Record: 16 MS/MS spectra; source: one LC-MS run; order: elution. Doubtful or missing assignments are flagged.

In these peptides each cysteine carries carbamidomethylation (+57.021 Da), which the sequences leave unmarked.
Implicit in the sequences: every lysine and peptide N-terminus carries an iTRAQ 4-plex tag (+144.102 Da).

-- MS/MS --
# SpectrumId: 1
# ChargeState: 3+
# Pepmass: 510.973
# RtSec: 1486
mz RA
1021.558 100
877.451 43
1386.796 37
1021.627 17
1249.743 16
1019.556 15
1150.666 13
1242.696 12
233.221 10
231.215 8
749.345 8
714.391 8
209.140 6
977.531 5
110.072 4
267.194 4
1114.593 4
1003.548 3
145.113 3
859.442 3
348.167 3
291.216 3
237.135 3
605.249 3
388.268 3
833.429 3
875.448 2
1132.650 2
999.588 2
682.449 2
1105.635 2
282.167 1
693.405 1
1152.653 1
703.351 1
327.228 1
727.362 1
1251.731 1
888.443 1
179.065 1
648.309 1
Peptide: HVEPLEKPK with a sodium ion in place of a proton (+21.982 Da) (unlocalised), probability 0.90
Taxon: Neisseria gonorrhoeae; Observed mass: 1529.897 Da
Peaks accounted for: 110.072 -> H immonium, 282.167 -> b(1), 291.216 -> y(1), 388.268 -> y(2), 1021.627 -> y(6), 1132.650 -> y(7)-H2O, 1150.666 -> y(7), 1249.743 -> y(8)

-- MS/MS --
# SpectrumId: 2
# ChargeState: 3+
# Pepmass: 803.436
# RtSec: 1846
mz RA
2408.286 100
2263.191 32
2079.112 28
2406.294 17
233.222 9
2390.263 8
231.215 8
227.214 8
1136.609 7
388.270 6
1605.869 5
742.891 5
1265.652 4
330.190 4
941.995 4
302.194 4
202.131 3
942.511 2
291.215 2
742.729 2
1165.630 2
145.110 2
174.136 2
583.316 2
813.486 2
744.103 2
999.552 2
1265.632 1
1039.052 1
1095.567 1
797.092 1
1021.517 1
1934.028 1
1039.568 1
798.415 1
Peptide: unassigned
Observed mass: 2407.286 Da

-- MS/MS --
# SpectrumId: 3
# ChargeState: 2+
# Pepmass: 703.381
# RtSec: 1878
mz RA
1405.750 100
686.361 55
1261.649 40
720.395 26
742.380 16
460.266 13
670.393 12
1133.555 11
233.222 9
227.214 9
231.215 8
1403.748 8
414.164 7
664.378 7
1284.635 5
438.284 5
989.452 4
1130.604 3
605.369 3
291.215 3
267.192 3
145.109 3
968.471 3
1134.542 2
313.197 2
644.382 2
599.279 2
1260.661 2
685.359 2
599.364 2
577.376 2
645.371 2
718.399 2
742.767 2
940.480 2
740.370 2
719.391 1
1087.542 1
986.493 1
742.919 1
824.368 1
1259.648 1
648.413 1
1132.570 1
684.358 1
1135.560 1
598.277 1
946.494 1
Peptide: MGKDPEFK plus a sodium ion in place of a proton (+21.982 Da), site not determined, probability 0.90
Observed mass: 1404.747 Da
Peaks accounted for: 145.109 -> whole tag, 291.215 -> y(1), 438.284 -> y(2), 577.376 -> a(3), 605.369 -> b(3), 686.361 -> y(4), 720.395 -> b(4), 940.480 -> a(6), 968.471 -> b(6), 1130.604 -> y(7), 1405.750 -> parent

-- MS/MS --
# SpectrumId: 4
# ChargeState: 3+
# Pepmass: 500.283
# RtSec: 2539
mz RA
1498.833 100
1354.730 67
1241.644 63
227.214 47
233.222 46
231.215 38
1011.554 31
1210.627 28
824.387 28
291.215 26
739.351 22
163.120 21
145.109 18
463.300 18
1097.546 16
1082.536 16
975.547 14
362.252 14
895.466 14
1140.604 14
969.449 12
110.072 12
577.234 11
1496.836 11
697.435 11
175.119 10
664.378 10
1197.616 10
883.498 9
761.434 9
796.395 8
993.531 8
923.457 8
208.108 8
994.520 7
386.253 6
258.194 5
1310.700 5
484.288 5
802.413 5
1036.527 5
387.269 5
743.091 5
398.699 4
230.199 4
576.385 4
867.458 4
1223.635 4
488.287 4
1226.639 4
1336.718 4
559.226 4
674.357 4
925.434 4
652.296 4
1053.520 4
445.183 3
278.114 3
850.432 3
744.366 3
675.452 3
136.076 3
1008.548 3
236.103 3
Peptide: ITEQGEVITAK with a sodium ion in place of a proton (+21.982 Da); the site is not settled, probability 0.90
Taxon: Neisseria gonorrhoeae; Observed mass: 1497.827 Da
Peaks accounted for: 145.109 -> whole tag, 230.199 -> a(1), 258.194 -> b(1), 291.215 -> y(1), 362.252 -> y(2), 463.300 -> y(3), 488.287 -> b(3), 576.385 -> y(4), 675.452 -> y(5), 796.395 -> a(6), 824.387 -> b(6), 883.498 -> y(7), 895.466 -> a(7), 923.457 -> b(7), 994.520 -> y(8)-NH3, 1011.554 -> y(8), 1140.604 -> y(9), 1223.635 -> y(10)-H2O, 1241.644 -> y(10), 1498.833 -> parent

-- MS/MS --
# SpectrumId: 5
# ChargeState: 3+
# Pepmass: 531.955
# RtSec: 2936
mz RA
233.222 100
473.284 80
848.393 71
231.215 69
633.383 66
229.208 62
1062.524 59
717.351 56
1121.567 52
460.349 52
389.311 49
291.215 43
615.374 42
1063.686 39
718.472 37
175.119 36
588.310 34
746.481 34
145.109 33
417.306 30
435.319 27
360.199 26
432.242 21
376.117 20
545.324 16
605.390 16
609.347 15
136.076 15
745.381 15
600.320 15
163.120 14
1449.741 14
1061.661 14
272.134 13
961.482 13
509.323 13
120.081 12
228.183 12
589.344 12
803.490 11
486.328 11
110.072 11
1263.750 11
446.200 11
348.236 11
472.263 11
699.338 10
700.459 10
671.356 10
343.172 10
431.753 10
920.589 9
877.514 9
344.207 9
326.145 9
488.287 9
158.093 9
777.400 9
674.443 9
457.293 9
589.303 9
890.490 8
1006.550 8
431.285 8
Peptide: KN[Deamidated]TIMEDIANR, probability 0.99
Theoretical neutral mass: 1592.8436 Da; Taxon: Neisseria gonorrhoeae; Observed mass: 1592.843 Da
Peaks accounted for: 145.109 -> whole tag, 158.093 -> y(1)-NH3, 175.119 -> y(1), 272.134 -> y(2)-NH3, 343.172 -> y(3)-NH3, 360.199 -> y(3), 376.117 -> int. MED, 389.311 -> a(1), 417.306 -> b(1), 473.284 -> y(4), 588.310 -> y(5), 605.390 -> a(3), 615.374 -> b(3)-H2O, 633.383 -> b(3), 699.338 -> y(6)-H2O, 717.351 -> y(6), 848.393 -> y(7), 877.514 -> b(5), 961.482 -> y(8), 1006.550 -> b(6), 1062.524 -> y(9), 1121.567 -> b(7)

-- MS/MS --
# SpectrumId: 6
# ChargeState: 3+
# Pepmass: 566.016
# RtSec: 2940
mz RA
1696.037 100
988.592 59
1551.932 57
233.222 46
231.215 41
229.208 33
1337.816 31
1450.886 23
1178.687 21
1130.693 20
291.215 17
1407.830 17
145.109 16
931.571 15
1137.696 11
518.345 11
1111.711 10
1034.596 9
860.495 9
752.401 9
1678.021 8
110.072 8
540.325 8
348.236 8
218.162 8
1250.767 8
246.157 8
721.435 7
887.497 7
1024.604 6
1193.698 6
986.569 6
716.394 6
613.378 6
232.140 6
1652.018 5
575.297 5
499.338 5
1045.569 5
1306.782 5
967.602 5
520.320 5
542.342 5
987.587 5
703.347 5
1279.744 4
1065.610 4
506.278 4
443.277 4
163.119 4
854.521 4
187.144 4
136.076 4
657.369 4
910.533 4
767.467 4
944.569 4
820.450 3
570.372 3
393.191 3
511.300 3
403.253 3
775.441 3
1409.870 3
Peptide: TISIIKPDAVGK and a sodium ion in place of a proton (+21.982 Da), position not fixed by the fragments, probability 0.90
Taxon: Neisseria gonorrhoeae; Observed mass: 1695.026 Da
Peaks accounted for: 145.109 -> whole tag, 218.162 -> a(1), 246.157 -> b(1), 291.215 -> y(1), 348.236 -> y(2), 518.345 -> y(4), 752.401 -> y(6), 1024.604 -> y(7), 1137.696 -> y(8), 1178.687 -> b(8), 1250.767 -> y(9), 1337.816 -> y(10), 1450.886 -> y(11), 1696.037 -> parent

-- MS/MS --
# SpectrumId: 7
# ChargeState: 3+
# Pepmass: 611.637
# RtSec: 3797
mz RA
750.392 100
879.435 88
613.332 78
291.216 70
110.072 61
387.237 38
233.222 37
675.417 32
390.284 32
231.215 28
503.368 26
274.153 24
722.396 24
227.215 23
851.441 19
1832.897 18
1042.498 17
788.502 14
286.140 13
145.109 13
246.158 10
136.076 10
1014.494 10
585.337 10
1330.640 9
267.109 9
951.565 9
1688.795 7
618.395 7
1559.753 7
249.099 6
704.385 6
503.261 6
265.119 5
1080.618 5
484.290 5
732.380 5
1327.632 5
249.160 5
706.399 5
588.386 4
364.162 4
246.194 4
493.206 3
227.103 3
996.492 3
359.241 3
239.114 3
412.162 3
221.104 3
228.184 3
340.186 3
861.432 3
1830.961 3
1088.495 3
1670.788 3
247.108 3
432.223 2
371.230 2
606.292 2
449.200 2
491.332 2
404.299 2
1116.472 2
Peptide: ETGAPFSMEEPSLK with a sodium ion in place of a proton (+21.982 Da); the site is not settled, probability 0.90
Taxon: Neisseria gonorrhoeae; Observed mass: 1831.889 Da
Peaks accounted for: 145.109 -> whole tag, 246.158 -> a(1), 274.153 -> b(1), 291.216 -> y(1), 404.299 -> y(2), 432.223 -> b(3), 491.332 -> y(3), 503.261 -> b(4), 588.386 -> y(4), 1116.472 -> b(9), 1330.640 -> y(10), 1559.753 -> y(13), 1832.897 -> parent

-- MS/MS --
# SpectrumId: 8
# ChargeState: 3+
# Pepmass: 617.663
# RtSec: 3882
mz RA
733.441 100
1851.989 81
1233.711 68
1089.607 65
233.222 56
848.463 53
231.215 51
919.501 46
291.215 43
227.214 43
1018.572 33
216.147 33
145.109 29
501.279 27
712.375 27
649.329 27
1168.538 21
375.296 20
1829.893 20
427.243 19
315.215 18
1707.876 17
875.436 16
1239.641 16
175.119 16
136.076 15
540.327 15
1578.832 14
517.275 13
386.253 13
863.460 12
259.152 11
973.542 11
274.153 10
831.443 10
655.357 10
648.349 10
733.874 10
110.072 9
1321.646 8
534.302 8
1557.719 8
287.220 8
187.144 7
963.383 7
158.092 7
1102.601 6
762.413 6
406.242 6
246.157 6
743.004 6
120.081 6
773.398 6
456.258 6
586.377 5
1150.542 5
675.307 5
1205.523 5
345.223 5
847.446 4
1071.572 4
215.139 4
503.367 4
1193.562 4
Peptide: NPALN[Deamidated]GYITIDQDK, probability 0.99
Theoretical neutral mass: 1849.9665 Da; Taxon: Neisseria gonorrhoeae; Observed mass: 1849.967 Da
Peaks accounted for: 136.076 -> Y immonium, 145.109 -> whole tag, 259.152 -> b(1), 291.215 -> y(1), 406.242 -> y(2), 427.243 -> b(3), 517.275 -> y(3)-NH3, 534.302 -> y(3), 540.327 -> b(4), 649.329 -> y(4), 655.357 -> b(5), 712.375 -> b(6), 762.413 -> y(5), 847.446 -> a(7), 863.460 -> y(6), 875.436 -> b(7)

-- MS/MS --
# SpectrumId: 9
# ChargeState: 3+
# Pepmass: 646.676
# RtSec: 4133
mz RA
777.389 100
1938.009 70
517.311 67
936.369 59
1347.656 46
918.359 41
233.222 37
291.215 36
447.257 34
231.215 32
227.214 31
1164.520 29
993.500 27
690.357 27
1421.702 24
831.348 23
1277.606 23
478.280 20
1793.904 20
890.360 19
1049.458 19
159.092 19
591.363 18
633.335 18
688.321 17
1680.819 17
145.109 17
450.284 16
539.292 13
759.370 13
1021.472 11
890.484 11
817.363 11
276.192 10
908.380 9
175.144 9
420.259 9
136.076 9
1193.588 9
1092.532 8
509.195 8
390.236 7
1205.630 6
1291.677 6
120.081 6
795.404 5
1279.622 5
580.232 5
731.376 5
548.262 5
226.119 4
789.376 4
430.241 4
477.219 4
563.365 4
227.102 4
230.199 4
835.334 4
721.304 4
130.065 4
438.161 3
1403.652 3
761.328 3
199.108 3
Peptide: IGYLPQEPELDPEK plus a sodium ion in place of a proton (+21.982 Da), site not determined, probability 0.90
Observed mass: 1937.006 Da
Peaks accounted for: 136.076 -> Y immonium, 145.109 -> whole tag, 230.199 -> a(1), 291.215 -> y(1), 420.259 -> y(2), 450.284 -> a(3), 478.280 -> b(3), 517.311 -> y(3), 563.365 -> a(4), 591.363 -> b(4), 993.500 -> y(7), 1347.656 -> y(10), 1421.702 -> b(11), 1680.819 -> y(13), 1938.009 -> parent

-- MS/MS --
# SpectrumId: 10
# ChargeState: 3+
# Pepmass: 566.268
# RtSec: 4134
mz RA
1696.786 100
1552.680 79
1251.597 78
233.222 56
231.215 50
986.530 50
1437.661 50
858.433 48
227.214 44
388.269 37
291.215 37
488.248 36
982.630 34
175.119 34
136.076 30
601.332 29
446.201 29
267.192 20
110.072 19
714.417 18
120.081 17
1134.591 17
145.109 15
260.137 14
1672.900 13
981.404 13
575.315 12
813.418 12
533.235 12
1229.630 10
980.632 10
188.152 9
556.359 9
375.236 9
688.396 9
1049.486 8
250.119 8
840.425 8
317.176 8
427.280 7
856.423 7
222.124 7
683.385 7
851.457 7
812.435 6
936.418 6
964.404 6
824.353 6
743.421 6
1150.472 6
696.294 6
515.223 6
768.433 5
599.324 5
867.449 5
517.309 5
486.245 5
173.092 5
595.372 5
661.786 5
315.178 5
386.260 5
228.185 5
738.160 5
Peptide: no reliable match
Observed mass: 1695.782 Da

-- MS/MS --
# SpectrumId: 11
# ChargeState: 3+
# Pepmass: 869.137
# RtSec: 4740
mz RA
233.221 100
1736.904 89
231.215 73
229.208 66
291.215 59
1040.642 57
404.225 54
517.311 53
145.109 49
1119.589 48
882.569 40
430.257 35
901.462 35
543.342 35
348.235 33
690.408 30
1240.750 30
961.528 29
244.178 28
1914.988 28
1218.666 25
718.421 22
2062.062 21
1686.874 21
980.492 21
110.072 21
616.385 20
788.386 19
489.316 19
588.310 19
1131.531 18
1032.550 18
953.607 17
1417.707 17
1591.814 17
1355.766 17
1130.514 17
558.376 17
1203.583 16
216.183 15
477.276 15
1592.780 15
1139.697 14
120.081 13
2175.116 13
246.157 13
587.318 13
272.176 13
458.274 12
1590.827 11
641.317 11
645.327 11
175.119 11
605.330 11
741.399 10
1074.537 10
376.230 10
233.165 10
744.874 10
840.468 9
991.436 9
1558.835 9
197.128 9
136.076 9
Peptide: VWIFIN[Deamidated]ESDDTVSAPARPAVK isolated at M+1, probability 0.90
Theoretical neutral mass: 2603.3839 Da; Taxon: Neisseria gonorrhoeae; Observed mass: 2604.389 Da (M+1 peak)
Peaks accounted for: 120.081 -> F immonium, 145.109 -> whole tag, 216.183 -> a(1), 244.178 -> b(1), 291.215 -> y(1), 430.257 -> b(2), 543.342 -> b(3), 558.376 -> y(4), 690.408 -> b(4), 882.569 -> y(7), 901.462 -> y(16)++, 953.607 -> y(8), 1040.642 -> y(9), 1139.697 -> y(10), 1240.750 -> y(11), 1355.766 -> y(12), 1686.874 -> y(15), 1914.988 -> y(17), 2062.062 -> y(18), 2175.116 -> y(19)

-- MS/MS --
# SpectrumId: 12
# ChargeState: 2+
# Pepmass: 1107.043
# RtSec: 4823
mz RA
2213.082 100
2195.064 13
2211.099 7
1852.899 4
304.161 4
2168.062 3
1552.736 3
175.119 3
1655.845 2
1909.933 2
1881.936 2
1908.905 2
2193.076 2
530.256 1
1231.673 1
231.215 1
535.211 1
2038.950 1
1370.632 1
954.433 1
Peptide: SELGEGNEGIFAVTIPEER with a sodium ion in place of a proton (+21.982 Da); the site is not settled, probability 0.40; something unlisted, probability 0.60
Observed mass: 2212.071 Da
Peaks accounted for: 175.119 -> y(1), 304.161 -> y(2), 530.256 -> y(4), 1231.673 -> y(11), 1370.632 -> b(12), 1552.736 -> b(14)-H2O, 1852.899 -> y(17), 1881.936 -> a(17), 1909.933 -> b(17), 2038.950 -> b(18), 2213.082 -> parent

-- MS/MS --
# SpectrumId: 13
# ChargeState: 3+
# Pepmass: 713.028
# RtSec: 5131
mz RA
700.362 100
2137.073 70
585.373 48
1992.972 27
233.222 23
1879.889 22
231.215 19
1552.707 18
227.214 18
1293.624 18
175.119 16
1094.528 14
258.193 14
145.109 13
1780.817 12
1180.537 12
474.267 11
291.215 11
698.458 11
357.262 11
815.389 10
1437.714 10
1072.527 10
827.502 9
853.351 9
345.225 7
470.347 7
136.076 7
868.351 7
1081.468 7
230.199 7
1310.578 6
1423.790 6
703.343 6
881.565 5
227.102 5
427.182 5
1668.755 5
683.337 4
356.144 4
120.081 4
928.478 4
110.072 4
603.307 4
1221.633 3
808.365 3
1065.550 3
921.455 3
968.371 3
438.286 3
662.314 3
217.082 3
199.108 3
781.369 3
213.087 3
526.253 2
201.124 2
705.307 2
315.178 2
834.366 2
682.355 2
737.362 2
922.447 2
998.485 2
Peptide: LVLDIETDGSIDPEEAVR + a sodium ion in place of a proton (+21.982 Da) (site open), probability 0.90
Taxon: Neisseria gonorrhoeae; Observed mass: 2136.062 Da
Peaks accounted for: 145.109 -> whole tag, 175.119 -> y(1), 199.108 -> int. PE-CO, 201.124 -> int. SI, 213.087 -> int. DP, 227.102 -> int. PE, 230.199 -> a(1), 258.193 -> b(1), 345.225 -> y(3), 356.144 -> int. PEE, 357.262 -> b(2), 427.182 -> int. PEEA, 470.347 -> b(3), 474.267 -> y(4), 526.253 -> int. PEEAV, 585.373 -> b(4), 603.307 -> y(5), 682.355 -> y(6)-H2O, 683.337 -> y(6)-NH3, 698.458 -> b(5), 700.362 -> y(6), 815.389 -> y(7), 827.502 -> b(6), 834.366 -> y(15)++, 928.478 -> y(8), 998.485 -> y(9)-NH3, 1065.550 -> b(8), 1072.527 -> y(10), 1310.578 -> y(12), 1437.714 -> b(12), 1552.707 -> y(14), 1780.817 -> y(16), 1879.889 -> y(17), 2137.073 -> parent

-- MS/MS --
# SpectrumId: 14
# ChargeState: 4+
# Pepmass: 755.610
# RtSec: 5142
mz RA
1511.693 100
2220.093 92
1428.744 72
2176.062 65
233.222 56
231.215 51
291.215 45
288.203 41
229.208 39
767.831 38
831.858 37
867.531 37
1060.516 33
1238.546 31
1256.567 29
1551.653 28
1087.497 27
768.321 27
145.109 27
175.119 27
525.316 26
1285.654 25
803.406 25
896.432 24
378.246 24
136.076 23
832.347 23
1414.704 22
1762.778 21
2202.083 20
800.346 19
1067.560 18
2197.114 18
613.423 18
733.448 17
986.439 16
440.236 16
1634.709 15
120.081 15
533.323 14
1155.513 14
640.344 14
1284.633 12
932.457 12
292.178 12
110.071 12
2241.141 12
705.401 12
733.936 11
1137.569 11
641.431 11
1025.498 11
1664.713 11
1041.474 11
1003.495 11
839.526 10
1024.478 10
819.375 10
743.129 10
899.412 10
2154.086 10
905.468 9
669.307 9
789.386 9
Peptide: GTVNSADHDNTYDQVVVGAEYDFSK, probability 0.50; GTVDSANHDNTYDQVVVGAEYDFSK, probability 0.35; something unlisted, probability 0.15
Observed mass: 3018.411 Da
Peaks accounted for for the first candidate: 110.071 -> H immonium, 120.081 -> F immonium, 136.076 -> Y immonium, 145.109 -> whole tag, 291.215 -> y(1), 378.246 -> y(2), 525.316 -> y(3), 640.344 -> y(4), 767.831 -> b(13)++, 789.386 -> b(7), 803.406 -> y(5), 831.858 -> b(14)++, 932.457 -> y(6), 1003.495 -> y(7), 1041.474 -> b(9), 1060.516 -> y(8), 1155.513 -> b(10), 1238.546 -> b(11)-H2O, 1256.567 -> b(11)

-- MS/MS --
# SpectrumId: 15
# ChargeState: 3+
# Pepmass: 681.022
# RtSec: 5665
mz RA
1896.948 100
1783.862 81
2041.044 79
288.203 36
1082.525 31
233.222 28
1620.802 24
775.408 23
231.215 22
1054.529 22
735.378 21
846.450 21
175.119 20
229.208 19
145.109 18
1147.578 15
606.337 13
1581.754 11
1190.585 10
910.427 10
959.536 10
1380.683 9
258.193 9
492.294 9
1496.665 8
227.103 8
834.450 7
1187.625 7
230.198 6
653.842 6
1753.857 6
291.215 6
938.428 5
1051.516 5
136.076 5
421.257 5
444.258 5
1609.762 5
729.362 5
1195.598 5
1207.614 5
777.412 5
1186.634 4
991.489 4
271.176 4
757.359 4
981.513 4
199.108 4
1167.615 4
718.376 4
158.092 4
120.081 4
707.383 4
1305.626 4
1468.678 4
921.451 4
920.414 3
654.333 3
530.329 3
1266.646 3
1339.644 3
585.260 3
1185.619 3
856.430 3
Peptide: LYANEVPEIAGGMLEIR, carrying a sodium ion in place of a proton (+21.982 Da) at an undetermined site, probability 0.90
Taxon: Neisseria gonorrhoeae; Observed mass: 2040.044 Da
Peaks accounted for: 136.076 -> Y immonium, 145.109 -> whole tag, 158.092 -> y(1)-NH3, 175.119 -> y(1), 199.108 -> int. PE-CO, 227.103 -> int. PE, 230.198 -> a(1), 258.193 -> b(1), 271.176 -> y(2)-NH3, 288.203 -> y(2), 421.257 -> b(2), 492.294 -> b(3), 530.329 -> y(4), 606.337 -> b(4), 729.362 -> a(5), 757.359 -> b(5), 775.408 -> y(7), 846.450 -> y(8), 856.430 -> b(6), 959.536 -> y(9), 1054.529 -> a(8), 1082.525 -> b(8), 1167.615 -> y(11)-H2O, 1185.619 -> y(11), 1195.598 -> b(9), 1266.646 -> b(10), 1380.683 -> b(12), 1620.802 -> y(15), 1753.857 -> b(15), 1783.862 -> y(16), 2041.044 -> parent

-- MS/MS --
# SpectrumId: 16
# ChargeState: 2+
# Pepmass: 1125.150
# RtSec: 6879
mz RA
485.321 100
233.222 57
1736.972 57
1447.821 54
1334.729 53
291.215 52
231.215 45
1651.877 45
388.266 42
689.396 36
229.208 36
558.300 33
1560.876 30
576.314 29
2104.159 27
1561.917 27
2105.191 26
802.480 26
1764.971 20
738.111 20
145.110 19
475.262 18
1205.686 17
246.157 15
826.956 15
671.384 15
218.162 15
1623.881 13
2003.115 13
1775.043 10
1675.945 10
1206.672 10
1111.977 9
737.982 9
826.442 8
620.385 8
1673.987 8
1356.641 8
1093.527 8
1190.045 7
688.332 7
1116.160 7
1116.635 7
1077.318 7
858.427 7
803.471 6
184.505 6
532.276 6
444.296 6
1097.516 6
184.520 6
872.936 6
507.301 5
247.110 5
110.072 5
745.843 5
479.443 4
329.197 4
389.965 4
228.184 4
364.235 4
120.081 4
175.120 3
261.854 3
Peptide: TTQTLLIELLTEELPPK, carrying a sodium ion in place of a proton (+21.982 Da) at an undetermined site, probability 0.90
Taxon: Neisseria gonorrhoeae; Observed mass: 2248.285 Da
Peaks accounted for: 145.110 -> whole tag, 218.162 -> a(1), 246.157 -> b(1), 291.215 -> y(1), 329.197 -> b(2)-H2O, 388.266 -> y(2), 475.262 -> b(3), 485.321 -> y(3), 558.300 -> b(4)-H2O, 576.314 -> b(4), 671.384 -> b(5)-H2O, 689.396 -> b(5), 802.480 -> b(6), 1116.635 -> parent-NH3++, 1205.686 -> y(9), 1334.729 -> y(10), 1447.821 -> y(11), 1560.876 -> y(12), 1651.877 -> b(13), 1673.987 -> y(13), 1736.972 -> a(14), 1764.971 -> b(14), 1775.043 -> y(14)

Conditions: The material is from Neisseria gonorrhoeae. The study compares the whole-cell proteomes of three extended-spectrum cephalosporin-resistant Neisseria gonorrhoeae clinical isolates with the susceptible reference strain ATCC 49226 to explore resistance mechanisms. All four strains were labelled with iTRAQ 4plex, mixed, and fractionated by high-pH reversed-phase chromatography before low-pH nano-LC-MS/MS. Experimental condition: material: cells; medium: GC agar; time: 20 h growth; extract: whole-cell lysate, tryptic peptides; itraq channels: reference strain ATCC 49226 (114) and three cephalosporin-resistant clinical isolates (115, 116, 117). Protease: trypsin. Spectrometer: Q Exactive.